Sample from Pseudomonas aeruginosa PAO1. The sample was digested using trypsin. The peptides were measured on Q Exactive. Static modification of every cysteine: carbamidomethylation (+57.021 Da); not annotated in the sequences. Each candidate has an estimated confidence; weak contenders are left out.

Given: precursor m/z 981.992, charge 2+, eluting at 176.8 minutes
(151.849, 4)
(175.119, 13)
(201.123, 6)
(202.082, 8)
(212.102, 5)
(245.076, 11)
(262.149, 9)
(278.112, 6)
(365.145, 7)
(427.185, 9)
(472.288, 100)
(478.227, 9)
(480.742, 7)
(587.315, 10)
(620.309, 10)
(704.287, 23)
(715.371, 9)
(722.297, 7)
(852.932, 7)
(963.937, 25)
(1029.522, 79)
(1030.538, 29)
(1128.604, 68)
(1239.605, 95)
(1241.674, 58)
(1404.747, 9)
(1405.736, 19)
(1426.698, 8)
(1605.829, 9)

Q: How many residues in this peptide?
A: Its length is 17 residues.

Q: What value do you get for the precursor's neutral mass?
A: Take the m/z, subtract 1.00728, multiply what remains by 2, and you get 1961.969 Da.

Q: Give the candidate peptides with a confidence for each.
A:
1. EDLSNYIVSNIQDPLSR (near certain)

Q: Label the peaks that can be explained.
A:
175.119	y1
201.123	int. LS
202.082	int. SN
245.076	b2
262.149	y2
278.112	int. NY
365.145	int. SNY
427.185	b4-H2O
472.288	y4
478.227	int. LSNY
587.315	y5
704.287	b6-H2O
715.371	y6
722.297	b6
1029.522	y9
1128.604	y10
1241.674	y11
1404.747	y12
1605.829	y14